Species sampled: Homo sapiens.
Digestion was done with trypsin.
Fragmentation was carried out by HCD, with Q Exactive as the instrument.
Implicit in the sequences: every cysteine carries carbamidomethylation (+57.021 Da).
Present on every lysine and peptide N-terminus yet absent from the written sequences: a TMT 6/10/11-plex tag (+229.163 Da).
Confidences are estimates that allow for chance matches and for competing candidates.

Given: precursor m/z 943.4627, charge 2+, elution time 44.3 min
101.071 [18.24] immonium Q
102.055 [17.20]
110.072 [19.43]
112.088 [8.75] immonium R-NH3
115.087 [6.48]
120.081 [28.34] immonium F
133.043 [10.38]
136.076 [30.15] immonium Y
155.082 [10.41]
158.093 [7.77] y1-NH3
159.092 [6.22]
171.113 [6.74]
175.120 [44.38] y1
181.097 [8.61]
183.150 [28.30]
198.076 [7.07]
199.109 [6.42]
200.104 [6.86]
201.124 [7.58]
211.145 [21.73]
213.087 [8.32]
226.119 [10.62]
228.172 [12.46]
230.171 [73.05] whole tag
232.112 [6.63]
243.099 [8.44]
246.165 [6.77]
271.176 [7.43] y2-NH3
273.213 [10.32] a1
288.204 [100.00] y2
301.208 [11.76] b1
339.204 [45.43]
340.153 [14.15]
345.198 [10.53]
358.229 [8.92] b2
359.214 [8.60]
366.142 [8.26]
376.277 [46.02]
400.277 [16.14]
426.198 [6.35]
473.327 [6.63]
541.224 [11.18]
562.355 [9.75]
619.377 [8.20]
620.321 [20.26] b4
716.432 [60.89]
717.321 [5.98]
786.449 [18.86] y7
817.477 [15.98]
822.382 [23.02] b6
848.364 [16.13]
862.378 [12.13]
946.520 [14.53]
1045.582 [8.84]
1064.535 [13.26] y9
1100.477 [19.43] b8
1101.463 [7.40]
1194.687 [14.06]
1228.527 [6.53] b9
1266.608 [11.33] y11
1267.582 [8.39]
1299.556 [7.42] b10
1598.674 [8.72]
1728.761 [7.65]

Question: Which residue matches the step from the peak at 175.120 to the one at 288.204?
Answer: Observed 113.084, residue mass 113.084, matched to leucine or isoleucine (L/I).

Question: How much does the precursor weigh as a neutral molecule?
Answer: First m/z − 1.00728, then × 2: 1884.911 Da.

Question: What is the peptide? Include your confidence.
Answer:
#1 AGFDSDYDQALADIR [almost certain, 99%]